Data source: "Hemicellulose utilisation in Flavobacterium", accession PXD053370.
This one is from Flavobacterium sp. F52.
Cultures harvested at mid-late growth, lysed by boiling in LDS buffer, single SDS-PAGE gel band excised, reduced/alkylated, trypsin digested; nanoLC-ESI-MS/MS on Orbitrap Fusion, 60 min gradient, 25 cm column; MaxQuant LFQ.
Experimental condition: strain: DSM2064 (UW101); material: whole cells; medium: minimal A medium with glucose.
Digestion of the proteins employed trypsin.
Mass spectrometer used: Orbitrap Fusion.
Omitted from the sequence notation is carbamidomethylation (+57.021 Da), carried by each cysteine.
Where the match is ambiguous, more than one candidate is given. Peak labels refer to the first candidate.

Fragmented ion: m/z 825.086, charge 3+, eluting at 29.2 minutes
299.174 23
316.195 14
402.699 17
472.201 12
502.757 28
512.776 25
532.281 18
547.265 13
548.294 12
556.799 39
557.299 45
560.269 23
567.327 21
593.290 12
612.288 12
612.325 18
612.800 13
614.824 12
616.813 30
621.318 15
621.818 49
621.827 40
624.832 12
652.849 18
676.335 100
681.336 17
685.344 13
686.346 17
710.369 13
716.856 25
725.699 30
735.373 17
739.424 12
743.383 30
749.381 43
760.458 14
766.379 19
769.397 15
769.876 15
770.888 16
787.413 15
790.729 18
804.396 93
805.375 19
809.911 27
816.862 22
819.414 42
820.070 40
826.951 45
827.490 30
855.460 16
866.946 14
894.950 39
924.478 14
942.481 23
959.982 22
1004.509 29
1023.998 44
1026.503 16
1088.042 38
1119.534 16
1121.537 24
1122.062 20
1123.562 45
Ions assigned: y5 532.281; y7 +GS 676.335; y8 +Q 804.396; y8 2+ 402.699; y10 +SI 1004.509; y10 2+ 502.757; y11 +D 1119.534; y11 2+ 560.269; y12 2+ +L 616.813; y13 2+ +E 681.336; y14 2+ +A 716.856; y15 2+ +V 766.379; y16 2+ +S 809.911; y18 2+ +GI 894.950; y20 2+ +EE 1023.998; y21 2+ +K 1088.042; y21 3+ 725.699; y22 2+ +A 1123.562; y22 3+ 749.381; b3 +NIA 299.174; b6 +KEE 685.344; b8 +GI 855.460; b9 +S 942.481; b11 2+ +VA 556.799; b12 2+ +E 621.318; b14 2+ +LD 735.373; b9-H2O 924.478; b11-NH3 2+ 548.294; b12-NH3 2+ 612.800; b15-H2O 2+ 769.876; p-NH3 3+ 819.414; b11 2+ M+1 557.299
Proposed peptide: NIAKEEGISVAELDSIQGSGKDGR
ID confidence: confident, 99%
Other candidates: none
Elemental formula: C102H173N31O40
Explained intensity: 59%
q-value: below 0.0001
Precursor neutral mass: 2472.236 Da